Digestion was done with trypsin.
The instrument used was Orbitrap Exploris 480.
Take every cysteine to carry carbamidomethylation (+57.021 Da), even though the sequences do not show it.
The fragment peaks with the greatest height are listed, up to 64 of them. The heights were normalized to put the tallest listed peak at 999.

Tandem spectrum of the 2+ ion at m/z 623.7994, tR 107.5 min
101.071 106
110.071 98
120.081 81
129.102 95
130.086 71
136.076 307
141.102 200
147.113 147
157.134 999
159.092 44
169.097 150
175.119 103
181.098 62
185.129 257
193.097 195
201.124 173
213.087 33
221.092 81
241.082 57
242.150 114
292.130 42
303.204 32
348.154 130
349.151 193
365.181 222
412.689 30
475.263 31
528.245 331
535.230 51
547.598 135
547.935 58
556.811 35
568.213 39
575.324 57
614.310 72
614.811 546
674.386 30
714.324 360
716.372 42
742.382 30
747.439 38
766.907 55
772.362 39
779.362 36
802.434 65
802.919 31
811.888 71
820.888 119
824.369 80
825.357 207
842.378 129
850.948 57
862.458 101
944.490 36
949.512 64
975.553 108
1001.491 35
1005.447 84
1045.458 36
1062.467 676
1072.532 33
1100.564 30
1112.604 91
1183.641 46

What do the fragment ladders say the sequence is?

From precursor m/z 623.7994 and charge 2+, the neutral mass comes to 1245.584 Da.

y fragments, read from the C-terminus, starting with one water and one proton (19.018):
y1 147.113: +128.095 = K
y? 365.181: +218.068 = possibly A + M(+15.99), or M + S (order not shown)
y? 528.245: +163.064 = Y
y? 714.324: +186.079 = W
y? 842.378: +128.054 = Q
y? 1005.447: +163.069 = Y
y? 1062.467: +57.020 = G
From the last y ion to the intact peptide (MH+): 184.12 = possibly A + L/I (order not shown)

b ladder (N-terminus first), start = proton (1.007):
b2 185.129: +184.122 = possibly A + L/I (order not shown)
b3 242.150: +57.021 = G

The steps fix [gap 184.122]GYQWY[gap 218.068]K, where a mass stands for residues that they leave open.

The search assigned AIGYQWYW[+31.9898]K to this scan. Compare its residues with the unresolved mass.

Gap 184.122 -> AI (184.121)
Gap 218.068 -> W[+31.9898] (218.069)
Total: 1245.582 Da calculated, 1245.584 Da from the precursor.

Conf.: fairly confident
Assignments: immonium Q = 101.071 | y1-18 = 129.102 | y1-17 = 130.086 | immonium Y = 136.076 | y1 = 147.113 | a2 = 157.134 | immonium W = 159.092 | b2 = 185.129 | internal GY-28 = 193.097 | internal GY = 221.092 | b3 = 242.150 | internal YQ = 292.130 | y2-17 = 348.154 | y4-17(2+) = 349.151 | y2 = 365.181 | y3 = 528.245 | internal GYQW = 535.230 | y4 = 714.324 | y5-17 = 825.357 | y5 = 842.378 | y6 = 1005.447 | y7 = 1062.467